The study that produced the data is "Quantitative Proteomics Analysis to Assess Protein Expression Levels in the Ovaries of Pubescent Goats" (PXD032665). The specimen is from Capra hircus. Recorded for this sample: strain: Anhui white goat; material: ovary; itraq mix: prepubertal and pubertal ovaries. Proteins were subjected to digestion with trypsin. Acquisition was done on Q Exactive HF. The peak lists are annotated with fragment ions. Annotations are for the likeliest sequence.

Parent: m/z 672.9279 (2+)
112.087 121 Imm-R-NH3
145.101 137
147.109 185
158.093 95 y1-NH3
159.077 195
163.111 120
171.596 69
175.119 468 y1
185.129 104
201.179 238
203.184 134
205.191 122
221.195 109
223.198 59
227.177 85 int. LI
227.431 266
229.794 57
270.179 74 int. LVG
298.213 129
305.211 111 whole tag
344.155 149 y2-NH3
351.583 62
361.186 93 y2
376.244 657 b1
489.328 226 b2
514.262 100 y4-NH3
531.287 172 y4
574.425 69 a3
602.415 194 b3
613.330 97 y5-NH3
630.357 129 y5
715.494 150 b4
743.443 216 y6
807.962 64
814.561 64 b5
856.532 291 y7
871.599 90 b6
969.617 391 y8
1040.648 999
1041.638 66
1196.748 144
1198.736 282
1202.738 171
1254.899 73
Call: [iTRAQ8plex]-ALILVGLE[Carbamidomethyl]R
Confidence: very likely, 90%
PTMs: an iTRAQ 8-plex tag on the N-terminus and carbamidomethylation on E8; Chemical formula: C54[13C]7H109N16[15N]O16; Precursor error: -2.3 ppm; Bond coverage: 8 of 8; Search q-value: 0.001; Precursor neutral mass: 1343.841 Da